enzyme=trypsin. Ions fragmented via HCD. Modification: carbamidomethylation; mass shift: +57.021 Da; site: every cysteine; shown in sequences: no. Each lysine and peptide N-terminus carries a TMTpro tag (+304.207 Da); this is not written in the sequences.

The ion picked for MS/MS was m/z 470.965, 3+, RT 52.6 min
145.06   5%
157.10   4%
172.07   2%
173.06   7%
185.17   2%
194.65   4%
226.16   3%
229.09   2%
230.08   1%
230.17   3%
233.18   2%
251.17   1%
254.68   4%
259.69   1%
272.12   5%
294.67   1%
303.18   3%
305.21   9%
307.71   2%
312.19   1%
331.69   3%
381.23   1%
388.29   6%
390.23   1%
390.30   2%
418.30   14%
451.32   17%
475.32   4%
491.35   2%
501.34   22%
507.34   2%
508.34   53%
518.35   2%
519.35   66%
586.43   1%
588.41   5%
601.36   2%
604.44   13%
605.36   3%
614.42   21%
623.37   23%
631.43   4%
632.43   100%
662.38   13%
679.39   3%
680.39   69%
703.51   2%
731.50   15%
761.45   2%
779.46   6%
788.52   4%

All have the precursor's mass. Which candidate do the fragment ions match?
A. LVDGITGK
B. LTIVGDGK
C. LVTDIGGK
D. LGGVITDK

B, sequence LTIVGDGK. b and y ions with a match: 5 for A, 14 for B, 5 for C and 4 for D.

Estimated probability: 99%
What each peak is:
  451.32 y1
  226.16 y1(2+)
  508.34 y2
  254.68 y2(2+)
  623.37 y3
  312.19 y3(2+)
  680.39 y4
  779.46 y5
  390.23 y5(2+)
  418.30 b1
  519.35 b2
  632.43 b3
  731.50 b4
  788.52 b5
  605.36 y3-18
  303.18 y3-18(2+)
  662.38 y4-18
  331.69 y4-18(2+)
  761.45 y5-18
  381.23 y5-18(2+)
  501.34 b2-18
  614.42 b3-18
  390.30 a1
  491.35 a2
  604.44 a3
  703.51 a4
  145.06 int GD-28
  157.10 int VG
  173.06 int GD
  230.08 int GDG
  272.12 int VGD
  305.21 cleaved tag